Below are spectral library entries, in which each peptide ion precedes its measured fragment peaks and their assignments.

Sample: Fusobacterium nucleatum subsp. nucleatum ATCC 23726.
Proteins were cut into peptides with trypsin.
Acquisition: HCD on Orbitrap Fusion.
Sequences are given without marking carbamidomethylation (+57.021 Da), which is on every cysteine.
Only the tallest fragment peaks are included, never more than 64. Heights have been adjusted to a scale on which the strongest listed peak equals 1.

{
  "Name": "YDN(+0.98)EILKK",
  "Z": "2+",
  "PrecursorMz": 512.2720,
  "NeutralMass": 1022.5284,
  "peakList": {"110.071": 0.069, "129.102": [0.331, "y1-H2O"], "130.066": 0.029, "130.086": [0.100, "y1-NH3"], "136.076": [1.000, "Imm-Y"], "147.113": [0.168, "y1"], "171.113": 0.027, "173.454": 0.120, "175.087": 0.028, "183.056": 0.041, "195.091": 0.029, "204.134": 0.030, "207.113": 0.048, "216.137": 0.028, "233.092": 0.114, "234.145": 0.134, "239.082": 0.068, "240.080": 0.025, "242.187": [0.108, "LK internal"], "245.076": [0.070, "N(+0.98)E internal"], "251.103": [0.146, "a2"], "254.092": 0.036, "254.148": 0.034, "257.199": [0.040, "y2-H2O"], "265.119": 0.029, "272.163": 0.030, "275.209": [0.140, "y2"], "279.098": [0.093, "b2"], "282.088": 0.218, "289.134": 0.036, "299.115": 0.123, "300.107": 0.051, "301.121": 0.026, "302.137": 0.036, "311.114": 0.029, "317.126": 0.033, "345.178": 0.055, "358.163": [0.115, "N(+0.98)EI internal"], "360.105": [0.149, "DN(+0.98)E internal"], "363.186": 0.047, "370.151": 0.057, "371.146": 0.031, "388.292": [0.102, "y3"], "394.128": [0.052, "b3"], "434.226": 0.070, "446.187": 0.026, "472.240": 0.032, "473.190": [0.101, "DN(+0.98)EI internal"], "479.759": 0.028, "501.382": [0.054, "y4"], "503.756": [0.026, "prec-NH3++"], "523.173": [0.047, "b4"], "535.273": 0.100, "559.273": 0.032, "630.422": [0.057, "y5"], "634.344": 0.199, "641.326": 0.027, "705.382": 0.212, "727.429": [0.024, "y6-H2O"], "740.384": 0.032, "745.449": [0.203, "y6"], "757.392": 0.025, "842.461": [0.025, "y7-H2O"], "860.475": [0.251, "y7"]}
}
Estimated confidence: 0.99

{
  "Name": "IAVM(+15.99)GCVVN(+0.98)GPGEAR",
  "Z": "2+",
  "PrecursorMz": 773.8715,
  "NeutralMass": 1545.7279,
  "peakList": {"136.075": 0.172, "147.112": 0.155, "171.114": 0.197, "173.448": 0.797, "175.118": [0.951, "y1"], "185.128": [0.308, "b2"], "197.127": 0.269, "199.179": 0.207, "215.140": 0.138, "216.096": 0.203, "246.155": [0.197, "y2"], "247.112": 0.144, "300.154": 0.356, "303.179": 0.241, "326.168": 0.233, "343.235": 0.204, "402.246": 0.307, "475.210": 0.141, "483.255": 0.136, "505.272": 0.191, "513.265": 0.249, "560.285": 0.206, "565.303": 0.176, "586.295": [1.000, "y6"], "600.279": 0.248, "618.309": 0.129, "659.333": 0.183, "697.339": 0.154, "698.327": 0.201, "700.326": 0.129, "701.324": [0.543, "y7"], "702.338": 0.182, "705.833": 0.173, "706.346": 0.141, "712.327": 0.173, "720.836": 0.208, "721.331": 0.295, "729.841": 0.381, "730.344": 0.394, "730.830": 0.200, "732.362": 0.315, "742.857": 0.160, "751.854": 0.217, "752.357": 0.244, "765.358": [0.163, "prec-NH3++"], "776.386": 0.371, "777.375": 0.176, "786.360": 0.198, "800.380": [0.379, "y8"], "801.371": 0.164, "899.459": [0.231, "y9"], "901.404": 0.194, "923.448": 0.197, "961.476": 0.447, "1059.484": [0.161, "y10"], "1060.525": 0.251, "1069.521": 0.139, "1070.519": 0.209, "1116.508": [0.399, "y11"], "1184.483": 0.128, "1199.511": 0.150, "1220.569": 0.323, "1318.570": 0.230, "1319.591": 0.146}
}
Estimated confidence: 0.99

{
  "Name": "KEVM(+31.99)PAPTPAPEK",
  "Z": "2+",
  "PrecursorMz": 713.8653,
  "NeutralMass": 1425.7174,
  "peakList": {"129.102": [0.533, "y1-H2O"], "130.086": [0.108, "y1-NH3"], "147.113": [0.256, "y1"], "166.087": 0.056, "169.097": [0.098, "PA internal"], "173.428": 0.315, "173.466": 0.179, "183.149": 0.065, "199.109": [0.127, "PT internal"], "227.103": [0.234, "PE internal"], "240.135": [0.330, "b2-H2O"], "241.129": 0.082, "247.111": 0.093, "258.145": [0.178, "b2"], "263.107": [0.079, "VM(+31.99) internal"], "276.158": [0.097, "y2"], "339.205": [0.115, "b3-H2O"], "355.198": [0.097, "y3-H2O"], "357.214": [0.160, "b3"], "367.198": [0.183, "PAPT internal"], "373.210": [1.000, "y3"], "391.167": 0.388, "392.158": 0.079, "421.180": 0.068, "440.252": 0.262, "520.242": [0.168, "b4"], "535.299": 0.087, "541.299": [0.438, "y5"], "542.296": 0.142, "559.263": 0.110, "672.325": 0.055, "682.848": 0.145, "688.333": [0.166, "b6"], "695.384": 0.056, "705.847": 0.101, "706.334": 0.061, "739.398": [0.244, "y7"], "757.364": 0.222, "758.355": 0.053, "810.443": [0.060, "y8"], "868.420": [0.072, "b8-H2O"], "870.438": 0.087, "886.441": [0.152, "b8"], "888.415": 0.081, "907.487": [0.535, "y9"], "925.445": 0.460, "992.531": 0.053, "1008.482": 0.072, "1009.507": 0.064, "1038.544": 0.095, "1039.517": 0.053, "1054.531": [0.279, "b10"], "1056.502": 0.153, "1070.516": [0.158, "y10"], "1072.501": 0.131, "1169.593": [0.176, "y11"], "1171.565": 0.139, "1236.576": 0.053, "1280.604": [0.069, "b12"], "1281.628": [0.067, "y12-NH3"], "1282.652": 0.064, "1298.614": [0.073, "y12"], "1299.634": 0.082, "1300.600": 0.063}
}
Estimated confidence: 0.90

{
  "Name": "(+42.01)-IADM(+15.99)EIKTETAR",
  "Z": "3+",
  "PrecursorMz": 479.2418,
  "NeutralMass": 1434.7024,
  "peakList": {"128.107": [1.000, "a1"], "129.103": 0.324, "130.087": 0.035, "136.076": 0.043, "143.118": 0.137, "147.113": 0.069, "149.465": 0.045, "153.139": 0.077, "171.080": 0.032, "171.113": 0.127, "171.149": 0.049, "173.129": 0.079, "173.450": 0.146, "175.119": [0.094, "y1"], "181.135": 0.064, "182.045": 0.042, "199.074": 0.044, "199.144": [0.115, "a2"], "200.140": 0.059, "209.130": [0.054, "b2-H2O"], "213.087": 0.038, "227.138": [0.041, "b2"], "242.186": [0.036, "IK internal"], "262.140": 0.047, "263.071": [0.086, "DM(+15.99) internal"], "270.108": 0.051, "277.087": [0.051, "M(+15.99)E internal"], "328.114": 0.077, "334.111": 0.068, "342.167": [0.052, "b3"], "347.205": [0.117, "y3"], "353.205": [0.048, "y6++"], "375.228": 0.041, "392.113": [0.085, "DM(+15.99)E internal"], "399.146": 0.067, "409.744": [0.052, "y7++"], "416.215": 0.084, "432.246": 0.132, "437.254": 0.040, "463.150": [0.072, "ADM(+15.99)E internal"], "465.256": [0.053, "y8-H2O++"], "476.249": [0.136, "y4"], "477.229": 0.032, "489.190": 0.033, "515.779": [0.124, "y9-CH4SO++"], "545.325": 0.056, "547.779": [0.124, "y9++"], "559.277": [0.038, "y5-H2O"], "564.288": 0.042, "573.290": [0.180, "y10-CH4SO++"], "577.295": [0.594, "y5"], "600.306": 0.043, "605.293": [0.136, "y10++"], "608.812": [0.274, "y11-CH4SO++"], "640.811": [0.184, "y11++"], "659.372": 0.077, "705.388": [0.532, "y6"], "758.397": 0.033, "771.402": 0.047, "788.413": 0.183, "818.471": [0.219, "y7"], "820.462": 0.035, "859.450": 0.227, "947.515": [0.134, "y8"]}
}
Estimated confidence: 0.85